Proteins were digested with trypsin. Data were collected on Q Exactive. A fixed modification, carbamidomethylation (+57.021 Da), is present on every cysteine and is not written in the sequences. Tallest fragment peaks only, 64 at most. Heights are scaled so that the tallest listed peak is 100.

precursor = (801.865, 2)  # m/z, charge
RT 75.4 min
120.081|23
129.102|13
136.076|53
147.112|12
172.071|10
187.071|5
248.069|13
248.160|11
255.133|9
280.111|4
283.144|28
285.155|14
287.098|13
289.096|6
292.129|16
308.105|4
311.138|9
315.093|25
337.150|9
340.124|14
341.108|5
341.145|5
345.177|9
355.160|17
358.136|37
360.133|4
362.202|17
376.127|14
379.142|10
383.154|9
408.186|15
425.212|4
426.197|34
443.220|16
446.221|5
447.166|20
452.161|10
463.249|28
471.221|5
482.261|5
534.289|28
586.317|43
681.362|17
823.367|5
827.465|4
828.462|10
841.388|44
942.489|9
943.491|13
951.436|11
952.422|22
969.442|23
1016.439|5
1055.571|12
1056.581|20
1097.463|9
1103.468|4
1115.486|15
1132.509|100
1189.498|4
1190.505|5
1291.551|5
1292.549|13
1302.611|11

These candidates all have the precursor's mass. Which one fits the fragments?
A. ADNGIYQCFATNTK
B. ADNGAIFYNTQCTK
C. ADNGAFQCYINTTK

Candidate A. b and y ions matched: 13 for A, 6 for B and 6 for C.

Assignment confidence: firm
Fragment matches: 120.081: immonium F, 129.102: y1-H2O, 136.076: immonium Y, 147.112: y1, 172.071: int(NG), 187.071: b2, 248.160: y2, 280.111: int(CF-CO), 285.155: int(NGI), 287.098: int(DNG), 289.096: int(QC), 292.129: int(YQ), 308.105: int(CF), 340.124: b4-H2O, 341.108: b4-NH3, 345.177: y3-NH3, 358.136: b4, 362.202: y3, 379.142: int(CFA), 446.221: y4-NH3, 452.161: int(YQC), 463.249: y4, 471.221: b5, 534.289: y5, 681.362: y6, 823.367: y7-H2O, 841.388: y7, 951.436: y8-H2O, 952.422: y8-NH3, 969.442: y8, 1115.486: y9-NH3, 1132.509: y9, 1302.611: y11